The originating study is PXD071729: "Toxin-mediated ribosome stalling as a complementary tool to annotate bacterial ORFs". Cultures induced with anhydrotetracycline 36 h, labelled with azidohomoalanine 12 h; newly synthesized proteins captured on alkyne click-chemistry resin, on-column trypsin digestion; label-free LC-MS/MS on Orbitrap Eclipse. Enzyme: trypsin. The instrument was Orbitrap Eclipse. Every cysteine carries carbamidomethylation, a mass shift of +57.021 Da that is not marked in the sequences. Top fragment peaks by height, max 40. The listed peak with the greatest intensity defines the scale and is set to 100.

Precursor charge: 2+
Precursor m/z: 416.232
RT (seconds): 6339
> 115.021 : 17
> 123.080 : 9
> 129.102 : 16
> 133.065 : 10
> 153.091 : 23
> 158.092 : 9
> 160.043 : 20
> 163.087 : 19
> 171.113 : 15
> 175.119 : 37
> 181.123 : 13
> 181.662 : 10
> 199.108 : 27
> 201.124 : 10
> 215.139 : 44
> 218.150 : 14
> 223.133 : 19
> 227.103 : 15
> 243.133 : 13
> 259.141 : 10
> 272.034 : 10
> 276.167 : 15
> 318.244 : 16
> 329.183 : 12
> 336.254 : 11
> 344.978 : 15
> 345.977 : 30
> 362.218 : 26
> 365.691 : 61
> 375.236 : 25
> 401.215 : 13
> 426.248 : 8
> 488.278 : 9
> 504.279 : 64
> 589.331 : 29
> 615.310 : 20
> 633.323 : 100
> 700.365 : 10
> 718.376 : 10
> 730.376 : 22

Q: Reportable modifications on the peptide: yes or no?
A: No, there is none to report.

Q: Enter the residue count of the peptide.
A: Length: 8 residues.

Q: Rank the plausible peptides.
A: LETAAQAK (prob. 99%)

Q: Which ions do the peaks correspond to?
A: y1-H2O 129.102; y2-NH3 201.124; a2 215.139; y2 218.150; b2 243.133; y3-NH3 329.183; y5 488.278; y6 589.331; y7-H2O 700.365; y7 718.376